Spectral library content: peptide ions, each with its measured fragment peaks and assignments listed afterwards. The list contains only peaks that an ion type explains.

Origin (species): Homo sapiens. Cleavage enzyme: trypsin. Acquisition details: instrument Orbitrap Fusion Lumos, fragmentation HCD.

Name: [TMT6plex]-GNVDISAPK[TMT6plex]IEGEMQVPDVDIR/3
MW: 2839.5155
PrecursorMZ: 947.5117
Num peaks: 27
175.118 236 y1
230.170 409 tag ion
288.202 999 y2
401.233 88 b2
500.305 70 b3
502.298 187 y4
615.329 405 b4
670.900 175 b9^2+
714.377 146 y6
727.441 121 b10^2+
728.415 133 b5
791.965 171 b11^2+
813.443 66 y7
815.442 113 b6
884.996 206 b13^2+
886.491 155 b7
941.513 199 y8
950.523 100 b14^2+
978.035 165 y15^2+
1014.542 412 b15^2+
1064.076 233 b16^2+
1072.549 64 y9
1113.603 112 y18^2+
1170.120 160 b18^2+
1258.598 108 y11
1277.168 177 b20^2+
1333.688 93 b21^2+
Confidence in the match: very high, 99%

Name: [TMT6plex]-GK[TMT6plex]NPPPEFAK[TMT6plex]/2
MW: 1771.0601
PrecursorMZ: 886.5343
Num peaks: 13
230.170 723 tag ion
376.275 288 y1
447.312 152 y2
594.385 146 y3
616.453 126 a2
644.454 199 b2
730.498 178 a3
758.494 999 b3
820.479 161 y5
855.552 133 b4
917.536 283 y6
1014.583 497 y7
1015.585 557 y7 13C
Confidence in the match: very high, 99%

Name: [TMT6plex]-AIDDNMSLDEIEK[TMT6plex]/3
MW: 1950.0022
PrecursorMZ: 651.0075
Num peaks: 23
173.128 124 internal SL-CO
201.123 88 internal SL
229.118 59 internal ID
230.170 458 tag ion
245.076 121 internal DE
301.207 87 b1
316.149 72 internal SLD
376.276 999 y1
414.292 101 b2
487.306 77 y2-H2O
505.318 833 y2
529.318 169 b3
618.402 249 y3
644.346 280 b4
729.431 48 y4-H2O
747.444 134 y4
758.388 655 b5
862.466 267 y5
889.421 199 b6
958.451 243 b7-H2O
975.558 53 y6
976.467 150 b7
1204.571 47 b9
Confidence in the match: very high, 99%

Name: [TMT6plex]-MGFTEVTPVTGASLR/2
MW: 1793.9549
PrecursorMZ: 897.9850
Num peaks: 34
158.092 85 y1-NH3
175.119 435 y1
201.123 79 internal VT
230.170 999 tag ion
271.177 64 y2-NH3
280.165 62 internal VTP-H2O
288.203 58 y2
298.178 83 internal VTP
333.217 305 a1
358.211 75 y3-NH3
361.212 414 b1
418.232 261 b2
503.293 52 y5
537.306 217 a3
565.301 272 b3
604.342 67 y6
666.349 265 b4
767.394 99 a5
783.440 87 y8-NH3
795.391 527 b5
800.464 394 y8
866.471 83 a6
888.975 71 prec-H2O^2+
894.461 407 b6
901.511 213 y9
977.497 103 b7-H2O
995.508 447 b7
1000.580 237 y10
1129.625 162 y11
1230.666 172 y12
1231.677 228 y12 13C
1377.742 58 y13
1378.735 90 y13 13C
1434.758 183 y14
Confidence in the match: very high, 99%

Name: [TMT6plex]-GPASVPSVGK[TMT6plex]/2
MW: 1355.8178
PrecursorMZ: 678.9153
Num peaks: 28
230.169 372 tag ion
259.197 29 a1
287.191 177 b1
355.197 19 internal PASV
376.275 87 y1
384.243 29 b2
427.287 58 a3
433.297 212 y2
455.281 98 b3
514.319 76 a4
524.302 59 b4-H2O
532.366 63 y3
542.313 440 b4
613.387 267 a5
619.398 55 y4
623.371 53 b5-H2O
641.382 411 b5
669.912 87 prec-H2O^2+
698.441 36 y5-H2O
716.451 999 y5
797.477 23 a7
815.518 73 y6
825.471 60 b7
896.544 42 a8
902.555 77 y7
924.532 77 b8
981.553 22 b9
1070.641 112 y9
Confidence in the match: very high, 99%

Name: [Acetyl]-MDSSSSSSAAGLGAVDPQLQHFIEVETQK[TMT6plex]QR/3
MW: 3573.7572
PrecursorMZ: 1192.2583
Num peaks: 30
174.058 51 b1
175.119 104 y1
230.170 90 tag ion
289.084 78 b2
339.202 43 internal PQL
358.107 53 b3-H2O
376.117 108 b3
445.137 117 b4-H2O
463.149 55 b4
467.262 28 internal PQLQ
509.796 27 y6^2+
532.168 70 b5-H2O
619.200 44 b6-H2O
822.461 55 y11^2+
822.960 87 y11^2+ 13C
877.977 27 y12-NH3^2+
886.484 43 y12^2+
943.024 60 y13^2+
998.535 32 y14-NH3^2+
1047.075 93 y15-NH3^2+
1055.581 463 y15^2+
1056.084 999 y15^2+ 13C
1113.105 62 y16^2+
1162.617 41 y17^2+
1226.654 76 y19^2+
1227.157 175 y19^2+ 13C
1246.686 54 y8
1247.699 57 y8 13C
1359.772 72 y9
1506.825 41 y10
Confidence in the match: very high, 99%